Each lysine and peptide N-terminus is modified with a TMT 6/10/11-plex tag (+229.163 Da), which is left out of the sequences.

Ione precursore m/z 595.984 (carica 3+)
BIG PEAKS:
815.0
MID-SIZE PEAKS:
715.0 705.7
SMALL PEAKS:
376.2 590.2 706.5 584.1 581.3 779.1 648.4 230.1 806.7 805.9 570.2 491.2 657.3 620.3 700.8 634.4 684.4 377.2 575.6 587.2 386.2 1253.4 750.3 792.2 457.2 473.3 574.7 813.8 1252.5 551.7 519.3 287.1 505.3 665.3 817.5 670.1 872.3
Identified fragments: 376.2 y1, 491.2 y2, 620.3 y3, 700.8 y10^2, 287.1 b1, 457.2 b3, 570.2 b4, 684.4 b5, 584.1 b9^2, 648.4 b10^2, 705.7 b11^2, 590.2 parent-H2O^3, 377.2 y1 M+1
Leading candidate: GVAINMVTEEDK plus a sodium ion in place of a proton (+21.982 Da), site not determined
Posterior probability: 90%
Organism: Homo sapiens
Observed mass: 1784.930 Da

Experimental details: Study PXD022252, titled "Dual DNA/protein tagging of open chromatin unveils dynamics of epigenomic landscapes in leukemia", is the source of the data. This one is from Homo sapiens. Sample conditions: material: nuclear lysate; extract: streptavidin enrichment of biotin-tagged chromatin proteins. Enzymatic digestion was performed using trypsin. The fragmentation method was CID, and the measurements were made on LTQ Orbitrap. Fragment m/z values are accurate only to about 0.5.